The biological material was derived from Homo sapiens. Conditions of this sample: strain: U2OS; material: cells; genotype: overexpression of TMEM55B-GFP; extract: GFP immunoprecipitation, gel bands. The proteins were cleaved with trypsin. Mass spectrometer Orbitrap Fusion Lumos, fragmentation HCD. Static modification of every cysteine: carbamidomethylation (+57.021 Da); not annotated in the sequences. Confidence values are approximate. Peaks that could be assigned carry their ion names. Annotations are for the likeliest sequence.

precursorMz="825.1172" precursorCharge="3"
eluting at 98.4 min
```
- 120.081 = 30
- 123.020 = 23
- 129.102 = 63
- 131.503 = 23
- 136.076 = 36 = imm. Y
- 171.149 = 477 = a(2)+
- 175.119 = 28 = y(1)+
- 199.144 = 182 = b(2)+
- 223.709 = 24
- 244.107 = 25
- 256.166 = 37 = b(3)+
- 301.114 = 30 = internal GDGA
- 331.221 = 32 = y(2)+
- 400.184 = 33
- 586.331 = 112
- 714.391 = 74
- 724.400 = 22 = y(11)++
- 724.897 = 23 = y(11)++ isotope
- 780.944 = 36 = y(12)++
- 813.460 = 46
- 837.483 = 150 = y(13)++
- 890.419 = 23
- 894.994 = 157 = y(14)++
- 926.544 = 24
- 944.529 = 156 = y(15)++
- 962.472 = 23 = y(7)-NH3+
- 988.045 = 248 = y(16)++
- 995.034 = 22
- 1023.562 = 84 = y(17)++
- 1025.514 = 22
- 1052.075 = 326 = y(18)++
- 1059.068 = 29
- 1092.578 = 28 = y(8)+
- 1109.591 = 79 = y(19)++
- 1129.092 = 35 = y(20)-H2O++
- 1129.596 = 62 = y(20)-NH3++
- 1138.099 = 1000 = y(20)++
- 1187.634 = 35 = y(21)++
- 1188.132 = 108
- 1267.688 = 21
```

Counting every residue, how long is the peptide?
22 residues in total.

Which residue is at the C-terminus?
R, arginine.

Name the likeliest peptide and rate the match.
VVGDGASVDLLLLELYLENERR
Estimated confidence: 99%
Other candidates: none close

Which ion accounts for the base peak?
The peak at m/z 1138.099 comes from y(20)++, that is, the last 20 residues (GDGASVDLLLLELYLENERR), charge 2+.